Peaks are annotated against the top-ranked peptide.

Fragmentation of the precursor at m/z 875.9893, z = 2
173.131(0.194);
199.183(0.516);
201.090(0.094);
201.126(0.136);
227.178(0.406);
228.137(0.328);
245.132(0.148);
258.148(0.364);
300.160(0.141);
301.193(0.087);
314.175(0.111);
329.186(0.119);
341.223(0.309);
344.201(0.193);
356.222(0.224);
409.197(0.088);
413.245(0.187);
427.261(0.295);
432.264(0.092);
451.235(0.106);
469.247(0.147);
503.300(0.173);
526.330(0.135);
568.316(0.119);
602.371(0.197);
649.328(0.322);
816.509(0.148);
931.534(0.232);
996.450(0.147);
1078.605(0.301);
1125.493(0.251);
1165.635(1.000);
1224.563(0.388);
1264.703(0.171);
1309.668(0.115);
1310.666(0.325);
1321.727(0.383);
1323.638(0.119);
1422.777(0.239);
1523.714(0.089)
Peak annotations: 432.264 = y4, 503.300 = y5, 602.371 = y6, 816.509 = y8, 931.534 = y9, 1078.605 = y10, 1165.635 = y11, 1264.703 = y12, 1321.727 = y13, 1422.777 = y14, 201.126 = b2, 258.148 = b3, 329.186 = b4, 469.247 = b6-H2O, 568.316 = b7-H2O, 173.131 = a2, 301.193 = a4
Top candidate: SLGATGVSFDTIVASGLR
Match confidence: 90%
Elemental formula: C76H127N21O26 | Theoretical neutral mass: 1749.9261 Da | Explained intensity: 45% | Backbone bonds with an ion: 12 of 17 | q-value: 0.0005 | Species: Carnobacterium maltaromaticum | Order not shown by the fragments: S1-L2, T11-I12, S15-R18
Another precursor seems to contribute: LIEAVVETDEELMMK, 2+, precursor 875.45. Ions: 227.178 = b2, 356.222 = b3, 409.197 = y3, 427.261 = b4, 526.330 = b5, 996.450 = y8, 1125.493 = y9, 1224.563 = y10, 1323.638 = y11, 1523.714 = y13

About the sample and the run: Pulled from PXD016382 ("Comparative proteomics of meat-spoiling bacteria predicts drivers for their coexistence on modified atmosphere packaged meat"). The sample: material: bacterial cells; medium: meat simulation medium; time: exponential growth phase. The digestion used trypsin. For these measurements the instrument was Q Exactive HF-X and fragmentation was done by HCD.